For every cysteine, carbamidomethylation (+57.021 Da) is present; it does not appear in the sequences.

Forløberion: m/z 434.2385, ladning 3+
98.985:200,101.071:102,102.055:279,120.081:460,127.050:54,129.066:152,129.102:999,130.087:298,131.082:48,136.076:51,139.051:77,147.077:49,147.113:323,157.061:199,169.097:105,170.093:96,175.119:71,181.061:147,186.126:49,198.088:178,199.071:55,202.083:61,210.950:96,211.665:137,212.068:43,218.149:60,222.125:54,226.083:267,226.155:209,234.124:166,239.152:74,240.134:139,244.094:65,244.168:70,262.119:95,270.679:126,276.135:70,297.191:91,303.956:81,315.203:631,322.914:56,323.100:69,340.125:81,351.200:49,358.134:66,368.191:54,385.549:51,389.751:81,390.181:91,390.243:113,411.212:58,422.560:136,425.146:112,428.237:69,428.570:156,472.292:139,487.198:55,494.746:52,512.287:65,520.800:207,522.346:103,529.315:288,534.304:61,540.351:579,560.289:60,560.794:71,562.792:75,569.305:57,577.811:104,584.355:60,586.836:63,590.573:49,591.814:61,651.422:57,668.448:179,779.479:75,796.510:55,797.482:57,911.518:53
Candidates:
  [Acetyl]-SNNFQKPKPAK | 90%
Bonds covered: 8 of 10
Neutral mass: 1299.694 Da
Stretches of unproven order: S1-N2, P7-K8
Peak labels:
- 101.07: Imm-Q
- 102.06: a1
- 120.08: Imm-F
- 129.10: y1-H2O
- 130.09: y1-NH3
- 147.11: y1
- 169.10: int PA
- 218.15: y2
- 226.08: b2-H2O
- 226.16: int KP
- 234.12: int NF-CO
- 244.09: b2
- 262.12: int NF
- 270.68: y5^2
- 276.14: int FQ
- 297.19: y3-H2O
- 315.20: y3
- 340.13: b3-H2O
- 358.13: b3
- 390.18: int NFQ
- 390.24: y7-NH3^2
- 428.24: p-H2O^3
- 428.57: p-NH3^3
- 472.29: y8^2
- 487.20: b4-H2O
- 520.80: y9-NH3^2
- 529.32: y9^2
- 540.35: y5
- 651.42: y6-NH3
- 668.45: y6
- 779.48: y7-NH3
- 796.51: y7

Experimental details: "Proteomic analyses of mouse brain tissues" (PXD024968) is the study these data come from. Species sampled: Mus musculus. enzyme=trypsin. Acquisition: HCD on Q Exactive HF.